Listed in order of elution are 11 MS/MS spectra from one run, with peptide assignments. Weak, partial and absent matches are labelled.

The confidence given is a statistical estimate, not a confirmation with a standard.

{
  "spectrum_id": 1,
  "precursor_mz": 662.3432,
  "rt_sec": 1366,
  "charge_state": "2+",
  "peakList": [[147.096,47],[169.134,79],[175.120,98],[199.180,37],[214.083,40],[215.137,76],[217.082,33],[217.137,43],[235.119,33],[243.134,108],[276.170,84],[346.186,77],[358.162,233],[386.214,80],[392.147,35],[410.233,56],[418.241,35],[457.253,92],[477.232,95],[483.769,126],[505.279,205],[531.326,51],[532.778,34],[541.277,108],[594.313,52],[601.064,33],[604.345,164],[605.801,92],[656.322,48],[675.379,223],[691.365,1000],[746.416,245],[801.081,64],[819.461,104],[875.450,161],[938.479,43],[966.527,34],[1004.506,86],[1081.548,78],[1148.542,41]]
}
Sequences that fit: {"IEN[+0.9840]FKPHAPNR": "very high, 99%"}
Peaks accounted for:
mz,ion
175.120,y1
386.214,y3
457.253,y4
594.313,y5
691.365,y6
346.186,y6++
819.461,y7
410.233,y7++
966.527,y8
483.769,y8++
1081.548,y9
541.277,y9++
605.801,y10++
243.134,b2
358.162,b3
938.479,b8
215.137,a2
235.119,int PH
276.170,int FK
392.147,int EN[+0.9840]F

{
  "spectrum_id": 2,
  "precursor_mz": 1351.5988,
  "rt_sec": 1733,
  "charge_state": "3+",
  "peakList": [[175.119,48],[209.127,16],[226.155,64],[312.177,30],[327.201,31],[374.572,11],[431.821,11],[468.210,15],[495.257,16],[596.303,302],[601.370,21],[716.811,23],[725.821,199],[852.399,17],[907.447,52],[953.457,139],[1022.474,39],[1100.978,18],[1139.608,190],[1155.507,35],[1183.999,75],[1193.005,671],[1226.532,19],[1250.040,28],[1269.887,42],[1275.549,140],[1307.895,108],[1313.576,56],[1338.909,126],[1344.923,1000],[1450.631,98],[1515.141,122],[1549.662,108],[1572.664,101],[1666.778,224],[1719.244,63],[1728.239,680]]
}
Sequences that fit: {"KPTPGDPVDDDTDLSIPSSGPSGSYDHSASDTNTTSHHR isolated at M+2": "high, 90%"}
Peaks accounted for:
mz,ion
175.119,y1
312.177,y2
852.399,y7
953.457,y8
1155.507,y10
1226.532,y11
1313.576,y12
1450.631,y13
725.821,y13++
1100.978,y21++
1193.005,y23++
1515.141,y29++
1572.664,y30++
1728.239,y33++
226.155,b2
327.201,b3
596.303,b6
907.447,b9
1022.474,b10
1666.778,b16
1549.662,b31++
716.811,y13-H2O++
1183.999,y23-H2O++
1719.244,y33-H2O++
209.127,b2-NH3
1344.923,parent-H2O+++
468.210,int PTPGD

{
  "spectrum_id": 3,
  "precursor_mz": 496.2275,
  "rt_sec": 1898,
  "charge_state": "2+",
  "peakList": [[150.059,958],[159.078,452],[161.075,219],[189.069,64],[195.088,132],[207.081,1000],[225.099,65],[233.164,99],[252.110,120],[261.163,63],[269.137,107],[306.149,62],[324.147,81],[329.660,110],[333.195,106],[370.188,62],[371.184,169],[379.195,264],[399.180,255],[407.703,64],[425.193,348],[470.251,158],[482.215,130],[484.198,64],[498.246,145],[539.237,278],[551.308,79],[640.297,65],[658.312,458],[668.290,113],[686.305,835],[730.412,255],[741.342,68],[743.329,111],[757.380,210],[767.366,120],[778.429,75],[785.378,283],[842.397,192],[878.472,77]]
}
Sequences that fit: {"TWHGGFVGM": "very high, 99%"}
Peaks accounted for:
mz,ion
150.059,y1
207.081,y2
306.149,y3
425.193,b3
482.215,b4
539.237,b5
686.305,b6
785.378,b7
842.397,b8
189.069,y2-H2O
668.290,b6-H2O
767.366,b7-H2O
658.312,a6
757.380,a7
195.088,int HG
252.110,int HGG
324.147,int WH
399.180,int HGGF

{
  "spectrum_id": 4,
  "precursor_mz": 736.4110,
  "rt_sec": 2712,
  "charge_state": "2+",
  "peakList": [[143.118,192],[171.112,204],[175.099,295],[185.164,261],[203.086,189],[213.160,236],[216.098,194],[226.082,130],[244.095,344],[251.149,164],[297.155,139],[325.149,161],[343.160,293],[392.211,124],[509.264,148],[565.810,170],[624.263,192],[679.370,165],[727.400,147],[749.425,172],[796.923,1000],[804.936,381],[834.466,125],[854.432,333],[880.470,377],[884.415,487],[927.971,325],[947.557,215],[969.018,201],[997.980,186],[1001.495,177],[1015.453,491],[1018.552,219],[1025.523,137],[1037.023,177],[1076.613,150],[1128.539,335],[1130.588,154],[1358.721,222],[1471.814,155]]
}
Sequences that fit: {"LLDLHMQVSLFR": "moderate, 75%"}
Peaks accounted for:
mz,ion
749.425,y6
880.470,y7
509.264,y8++
565.810,y9++
1358.721,y11
727.400,parent-H2O++
1471.814,parent

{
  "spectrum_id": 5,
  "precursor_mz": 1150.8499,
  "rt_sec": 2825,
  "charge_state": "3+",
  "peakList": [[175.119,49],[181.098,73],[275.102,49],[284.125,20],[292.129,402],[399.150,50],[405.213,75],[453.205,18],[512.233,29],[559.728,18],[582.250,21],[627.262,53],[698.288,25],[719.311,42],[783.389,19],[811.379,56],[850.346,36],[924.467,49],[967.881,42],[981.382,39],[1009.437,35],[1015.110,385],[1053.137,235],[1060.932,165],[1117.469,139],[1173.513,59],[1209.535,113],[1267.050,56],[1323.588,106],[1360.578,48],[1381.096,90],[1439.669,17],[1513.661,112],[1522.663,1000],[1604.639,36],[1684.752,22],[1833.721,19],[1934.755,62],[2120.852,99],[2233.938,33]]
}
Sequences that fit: {"YQLPGEDLDALISVTNDEDLEHMMHEYDR isolated at M+2": "very high, 99%"}
Peaks accounted for:
mz,ion
175.119,y1
453.205,y3
582.250,y4
719.311,y5
850.346,y6
981.382,y7
559.728,y8++
1360.578,y10
1604.639,y12
1833.721,y14
1934.755,y15
967.881,y15++
2120.852,y17
1060.932,y17++
2233.938,y18
1117.469,y18++
1209.535,y20++
1267.050,y21++
1323.588,y22++
1381.096,y23++
1522.663,y26++
1053.137,y27+++
292.129,b2
405.213,b3
1513.661,y26-H2O++
275.102,b2-NH3
284.125,int PGE
399.150,int PGED
512.233,int PGEDL
627.262,int PGEDLD

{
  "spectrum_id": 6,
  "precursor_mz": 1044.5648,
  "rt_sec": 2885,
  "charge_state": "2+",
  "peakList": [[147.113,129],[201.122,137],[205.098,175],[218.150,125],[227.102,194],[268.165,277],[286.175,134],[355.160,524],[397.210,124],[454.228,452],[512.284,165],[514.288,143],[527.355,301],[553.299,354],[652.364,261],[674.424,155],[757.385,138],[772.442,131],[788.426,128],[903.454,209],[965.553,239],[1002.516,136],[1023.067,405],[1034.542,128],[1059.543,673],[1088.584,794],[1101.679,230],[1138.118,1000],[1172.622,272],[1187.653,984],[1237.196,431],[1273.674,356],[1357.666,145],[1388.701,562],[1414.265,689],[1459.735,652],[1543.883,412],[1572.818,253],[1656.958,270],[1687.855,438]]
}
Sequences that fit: {"VSVIDLADTIGVDLYHVEK isolated at M+2": "very high, 99%"}
Peaks accounted for:
mz,ion
147.113,y1
512.284,y4
788.426,y6
903.454,y7
1002.516,y8
1059.543,y9
1172.622,y10
1273.674,y11
1388.701,y12
1459.735,y13
1572.818,y14
1687.855,y15
286.175,b3
514.288,b5
268.165,b3-H2O
1034.542,parent-H2O++

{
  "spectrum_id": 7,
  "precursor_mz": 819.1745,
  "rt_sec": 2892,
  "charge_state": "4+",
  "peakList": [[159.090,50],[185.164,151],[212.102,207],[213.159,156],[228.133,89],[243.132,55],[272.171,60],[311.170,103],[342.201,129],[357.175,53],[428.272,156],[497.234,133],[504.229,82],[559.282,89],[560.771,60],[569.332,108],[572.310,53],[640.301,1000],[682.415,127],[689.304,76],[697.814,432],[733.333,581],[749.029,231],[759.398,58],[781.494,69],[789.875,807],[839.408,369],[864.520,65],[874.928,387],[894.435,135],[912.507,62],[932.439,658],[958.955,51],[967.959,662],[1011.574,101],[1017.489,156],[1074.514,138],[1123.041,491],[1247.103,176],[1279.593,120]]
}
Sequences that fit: {"VLEINLVTFPNVADAVLAN[+0.9840]GMFTHYDRPR": "very high, 99%"}
Peaks accounted for:
mz,ion
272.171,y2
428.272,y3
1279.593,y10
640.301,y10++
697.814,y11++
733.333,y12++
789.875,y13++
839.408,y14++
874.928,y15++
932.439,y16++
967.959,y17++
1017.489,y18++
1074.514,y19++
1123.041,y20++
749.029,y20+++
1247.103,y22++
213.159,b2
342.201,b3
569.332,b5
682.415,b6
689.304,y11-NH3++
958.955,y17-H2O++
864.520,b8-H2O
1011.574,b9-H2O
185.164,a2
212.102,int PN
228.133,int IN
243.132,int LE
311.170,int PNV
357.175,int EIN
497.234,int PNVAD

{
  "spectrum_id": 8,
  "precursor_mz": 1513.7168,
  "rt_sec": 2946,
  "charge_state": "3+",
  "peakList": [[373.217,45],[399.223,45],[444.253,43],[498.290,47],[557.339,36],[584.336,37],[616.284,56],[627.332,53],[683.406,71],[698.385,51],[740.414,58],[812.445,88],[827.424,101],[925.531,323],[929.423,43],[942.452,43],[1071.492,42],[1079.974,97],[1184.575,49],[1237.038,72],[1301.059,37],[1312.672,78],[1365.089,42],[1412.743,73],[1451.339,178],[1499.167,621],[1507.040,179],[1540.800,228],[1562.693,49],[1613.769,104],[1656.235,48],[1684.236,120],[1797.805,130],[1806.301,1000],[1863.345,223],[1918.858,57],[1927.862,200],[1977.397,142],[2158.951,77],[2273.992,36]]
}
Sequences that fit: {"GKPTSLVELPFGWQPGIQEGAADWDEDWDKLEDEGFTFVK isolated at M+2": "high, 90%"}
Peaks accounted for:
mz,ion
698.385,y6
827.424,y7
942.452,y8
1071.492,y9
1184.575,y10
1312.672,y11
1613.769,y13
929.423,y15++
2158.951,y17
1079.974,y17++
2273.992,y18
1237.038,y21++
1499.167,y26++
1656.235,y28++
1863.345,y32++
1927.862,y33++
1977.397,y34++
1451.339,y38+++
584.336,b6
683.406,b7
812.445,b8
925.531,b9
1412.743,b13
1540.800,b14
1797.805,y31-H2O++
1918.858,y33-H2O++
1507.040,parent-H2O+++
399.223,int PTSL
498.290,int PTSLV
616.284,int PFGWQ
627.332,int PTSLVE

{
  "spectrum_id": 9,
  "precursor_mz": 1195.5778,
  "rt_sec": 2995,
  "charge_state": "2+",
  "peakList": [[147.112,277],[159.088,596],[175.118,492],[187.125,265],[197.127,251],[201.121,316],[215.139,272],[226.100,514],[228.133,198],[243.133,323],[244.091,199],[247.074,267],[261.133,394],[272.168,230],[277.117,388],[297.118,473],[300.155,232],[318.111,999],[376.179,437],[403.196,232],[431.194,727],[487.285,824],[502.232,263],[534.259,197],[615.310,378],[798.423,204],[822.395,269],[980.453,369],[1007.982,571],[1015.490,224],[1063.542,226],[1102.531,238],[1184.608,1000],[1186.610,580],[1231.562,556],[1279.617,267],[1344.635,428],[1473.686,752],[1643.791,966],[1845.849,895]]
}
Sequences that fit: {"DMAIIAMGIEIESHEFDPVGSK isolated at M+1": "very high, 99%"}
Peaks accounted for:
mz,ion
147.112,y1
487.285,y5
1015.490,y9
1102.531,y10
1231.562,y11
1344.635,y12
1473.686,y13
1643.791,y15
822.395,y15++
1845.849,y17
247.074,b2
318.111,b3
431.194,b4
615.310,b6
1063.542,y20-NH3++
403.196,a4
197.127,int PV
215.139,int IE-CO
243.133,int IE
277.117,int EF
300.155,int GIE

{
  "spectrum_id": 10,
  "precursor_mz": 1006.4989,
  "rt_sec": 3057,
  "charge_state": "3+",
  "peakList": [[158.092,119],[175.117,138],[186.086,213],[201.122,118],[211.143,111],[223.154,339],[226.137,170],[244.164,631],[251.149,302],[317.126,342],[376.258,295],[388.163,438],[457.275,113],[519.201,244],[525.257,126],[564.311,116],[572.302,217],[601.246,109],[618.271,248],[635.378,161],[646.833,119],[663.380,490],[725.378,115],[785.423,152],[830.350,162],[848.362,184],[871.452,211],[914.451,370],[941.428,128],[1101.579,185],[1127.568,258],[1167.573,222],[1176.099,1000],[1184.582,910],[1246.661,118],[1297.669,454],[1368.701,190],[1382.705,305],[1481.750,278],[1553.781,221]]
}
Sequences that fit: {"NAMAMVTEPLFASVANALGNVENVDNVPK isolated at M+2": "high, 95%"}
Peaks accounted for:
mz,ion
244.164,y2
457.275,y4
572.302,y5
914.451,y8
1127.568,y10
1184.582,y11
1297.669,y12
1368.701,y13
1553.781,y15
186.086,b2
317.126,b3
388.163,b4
519.201,b5
618.271,b6
848.362,b8
601.246,b6-NH3
830.350,b8-H2O
158.092,a2
201.122,int VT
211.143,int PL

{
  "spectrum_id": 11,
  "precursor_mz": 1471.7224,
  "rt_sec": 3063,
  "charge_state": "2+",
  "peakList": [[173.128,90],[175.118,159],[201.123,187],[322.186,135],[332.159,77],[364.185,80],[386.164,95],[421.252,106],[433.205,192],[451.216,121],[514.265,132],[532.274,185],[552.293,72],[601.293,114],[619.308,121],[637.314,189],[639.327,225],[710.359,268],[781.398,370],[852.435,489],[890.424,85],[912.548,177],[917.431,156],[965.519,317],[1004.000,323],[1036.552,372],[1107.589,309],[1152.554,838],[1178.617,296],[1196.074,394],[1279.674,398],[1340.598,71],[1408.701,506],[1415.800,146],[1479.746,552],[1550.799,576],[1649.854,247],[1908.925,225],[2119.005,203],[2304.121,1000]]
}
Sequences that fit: {"TVYSVSPSNPGSDVAAETAAALAAASMVFR isolated at M+2": "very high, 99%"}
Peaks accounted for:
mz,ion
175.118,y1
322.186,y2
421.252,y3
552.293,y4
639.327,y5
710.359,y6
781.398,y7
852.435,y8
965.519,y9
1036.552,y10
1107.589,y11
1178.617,y12
1279.674,y13
1408.701,y14
1479.746,y15
1550.799,y16
1649.854,y17
1908.925,y20
2304.121,y24
1152.554,y24++
1196.074,y25++
201.123,b2
364.185,b3
451.216,b4
637.314,b6
433.205,b4-H2O
532.274,b5-H2O
619.308,b6-H2O
917.431,b9-H2O
173.128,a2
386.164,int SPSN

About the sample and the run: Sampled organism(s): Arabidopsis thaliana. Sample details: strain: PSB-D; material: cell suspension culture. The proteins were cleaved with trypsin. The experiment used Q Exactive as its mass spectrometer.